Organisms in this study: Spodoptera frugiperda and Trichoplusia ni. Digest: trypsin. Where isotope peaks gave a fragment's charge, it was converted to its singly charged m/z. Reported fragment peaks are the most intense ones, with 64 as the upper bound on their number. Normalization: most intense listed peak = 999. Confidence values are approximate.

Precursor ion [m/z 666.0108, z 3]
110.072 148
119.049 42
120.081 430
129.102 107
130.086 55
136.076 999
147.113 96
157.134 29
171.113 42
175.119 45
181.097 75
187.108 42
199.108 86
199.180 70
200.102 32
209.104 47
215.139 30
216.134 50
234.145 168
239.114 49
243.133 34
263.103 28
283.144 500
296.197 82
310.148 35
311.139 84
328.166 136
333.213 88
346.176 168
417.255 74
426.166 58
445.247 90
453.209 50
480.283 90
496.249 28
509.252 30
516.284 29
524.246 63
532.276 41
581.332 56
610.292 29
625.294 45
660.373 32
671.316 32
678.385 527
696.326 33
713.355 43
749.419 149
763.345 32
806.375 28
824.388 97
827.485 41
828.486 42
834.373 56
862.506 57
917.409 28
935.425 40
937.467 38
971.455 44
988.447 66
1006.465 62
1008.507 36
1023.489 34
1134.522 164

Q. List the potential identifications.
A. YFDVTHATAQLAPTFVSK
Conf.: 99%

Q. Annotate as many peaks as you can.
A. y1 +K = 147.113; y2 +S = 234.145; y3 +V = 333.213; y4 +F = 480.283; y5 +T = 581.332; y6 +P = 678.385; y7 +A = 749.419; y8 +L = 862.506; b2 +YF = 311.139; b3 +D = 426.166; b6 +VTH = 763.345; b7 +A = 834.373; b8 +T = 935.425; b9 +A = 1006.465; b10 +Q = 1134.522; y1-H2O = 129.102; y1-NH3 = 130.086; y2-H2O = 216.134; y6-H2O = 660.373; b8-H2O = 917.409; b9-H2O = 988.447; a2 = 283.144; int(PT-CO) = 171.113; int(PT-H2O) = 181.097; int(VS) = 187.108; int(PT) = 199.108; int(AQ) = 200.102; int(HA) = 209.104; int(TH) = 239.114; int(FD) = 263.103; int(THA) = 310.148; int(PTF-H2O) = 328.166; int(PTF) = 346.176; int(PTFV) = 445.247; int(DVTH) = 453.209; int(PTFVS) = 532.276; imm(H) = 110.072; imm(F) = 120.081; imm(Y) = 136.076

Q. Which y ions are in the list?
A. y1, y2, y3, y4, y5, y6, y7 and y8.

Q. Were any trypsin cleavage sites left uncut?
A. It has none.